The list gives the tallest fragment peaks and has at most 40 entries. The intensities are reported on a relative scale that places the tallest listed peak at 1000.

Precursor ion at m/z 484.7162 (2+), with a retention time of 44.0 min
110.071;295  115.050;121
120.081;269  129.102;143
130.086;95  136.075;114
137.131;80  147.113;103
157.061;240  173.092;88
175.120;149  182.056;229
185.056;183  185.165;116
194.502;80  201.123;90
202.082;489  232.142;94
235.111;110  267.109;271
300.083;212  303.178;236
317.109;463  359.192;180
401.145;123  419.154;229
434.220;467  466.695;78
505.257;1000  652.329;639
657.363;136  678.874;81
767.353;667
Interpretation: SNDFAMAGR
Match confidence: 99%
Mods: none | Error: -0.3 ppm | Intensity explained: 62% | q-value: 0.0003 | Protein match: Hyaluronan/mRNA-binding protein domain-containing protein (RvY_11063-1, A0A1D1VHB1) | Position in protein: 264-272 | Species: Ramazzottius varieornatus | Order not fixed by the main ion series: S1-N2
Peak identities:
* 120.081 = imm F
* 175.120 = y1
* 185.056 = b2-NH3
* 202.082 = b2
* 232.142 = y2
* 300.083 = b3-NH3
* 303.178 = y3
* 317.109 = b3
* 434.220 = y4
* 505.257 = y5
* 652.329 = y6
* 767.353 = y7

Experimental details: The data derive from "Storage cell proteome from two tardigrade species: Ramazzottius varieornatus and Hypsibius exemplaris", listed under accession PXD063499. The study's record names Ramazzottius varieornatus and Hypsibius exemplaris. Experimental condition: material: storage cells; treatment: starved 48 h. The protease used was trypsin. Mass spectrometer Orbitrap Exploris 480, fragmentation HCD.